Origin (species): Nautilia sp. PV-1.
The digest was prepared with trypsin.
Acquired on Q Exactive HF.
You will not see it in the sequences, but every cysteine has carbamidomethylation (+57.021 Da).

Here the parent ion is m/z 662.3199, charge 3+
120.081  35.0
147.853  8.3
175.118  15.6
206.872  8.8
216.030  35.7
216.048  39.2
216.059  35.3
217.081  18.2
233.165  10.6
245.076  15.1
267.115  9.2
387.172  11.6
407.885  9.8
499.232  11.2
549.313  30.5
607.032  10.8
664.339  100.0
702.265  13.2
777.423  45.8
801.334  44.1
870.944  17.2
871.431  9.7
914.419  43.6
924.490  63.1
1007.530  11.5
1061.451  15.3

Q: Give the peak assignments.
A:
| m/z | ion |
|---|---|
| 175.12 | y(1) |
| 549.31 | y(4) |
| 664.34 | y(5) |
| 777.42 | y(6) |
| 924.49 | y(7) |
| 870.94 | y(14)²⁺ |
| 245.08 | b(2) |
| 702.27 | b(6) |
| 801.33 | b(7) |
| 914.42 | b(8) |
| 1061.45 | b(9) |
| 1007.53 | y(8)-CH4SO |
| 217.08 | a(2) |
| 120.08 | immonium F |

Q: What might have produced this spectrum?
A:
* DEEGRDVLM[Oxidation]FIDNIFR (confidence 0.99)

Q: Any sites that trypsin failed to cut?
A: 1; cleavage was missed after R5.